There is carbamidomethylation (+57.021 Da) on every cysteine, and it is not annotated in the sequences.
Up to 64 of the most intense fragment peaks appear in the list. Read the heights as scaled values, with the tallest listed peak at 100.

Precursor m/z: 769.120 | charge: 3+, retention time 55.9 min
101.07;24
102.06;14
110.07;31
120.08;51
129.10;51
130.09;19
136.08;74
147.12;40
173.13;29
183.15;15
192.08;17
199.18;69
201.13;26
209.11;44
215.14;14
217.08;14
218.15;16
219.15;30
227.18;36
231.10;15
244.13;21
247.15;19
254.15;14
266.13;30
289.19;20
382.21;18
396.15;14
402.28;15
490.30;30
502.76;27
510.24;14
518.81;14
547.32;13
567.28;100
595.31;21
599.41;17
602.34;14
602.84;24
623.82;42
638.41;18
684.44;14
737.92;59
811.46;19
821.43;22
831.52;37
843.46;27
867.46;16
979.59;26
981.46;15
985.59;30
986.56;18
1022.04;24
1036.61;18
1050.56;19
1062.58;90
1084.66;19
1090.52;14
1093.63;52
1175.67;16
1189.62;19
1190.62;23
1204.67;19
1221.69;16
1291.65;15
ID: IIDKTLFPGVQGGPLMHVIAAK [very strong, 99%]
PTMs: none | Chemical formula: C107H177N27O27S | Calculated monoisotopic mass: 2304.3028 Da | Backbone bonds with an ion: 13 of 21 | Protein: Serine hydroxymethyltransferase (glyA, A0A1D2KDI9) | Protein positions: 245-266 | Measured neutral mass: 2304.338 Da | Residues whose order the peaks leave open: D3-L6, P8-G9, P14-M16, H17-V18
Peak labels:
m/z 101.07: imm. Q
m/z 110.07: imm. H
m/z 120.08: imm. F
m/z 129.10: y1-H2O
m/z 130.09: y1-NH3
m/z 147.12: y1
m/z 199.18: a2
m/z 201.13: y2-NH3
m/z 218.15: y2
m/z 227.18: b2
m/z 254.15: internal PGV
m/z 289.19: y3
m/z 382.21: internal PGVQ
m/z 402.28: y4
m/z 490.30: y9++
m/z 518.81: y10++
m/z 547.32: y11++
m/z 602.84: y12-NH3++
m/z 638.41: y6
m/z 684.44: b6
m/z 737.92: y15++
m/z 811.46: y16++
m/z 831.52: b7
m/z 979.59: y9
m/z 985.59: b9
m/z 1036.61: y10
m/z 1084.66: b10
m/z 1093.63: y11
m/z 1204.67: y12-NH3
m/z 1221.69: y12

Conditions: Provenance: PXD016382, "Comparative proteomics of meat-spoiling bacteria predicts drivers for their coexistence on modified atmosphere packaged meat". Peptides were produced with trypsin as the protease. Run on Q Exactive HF-X, fragmented with HCD.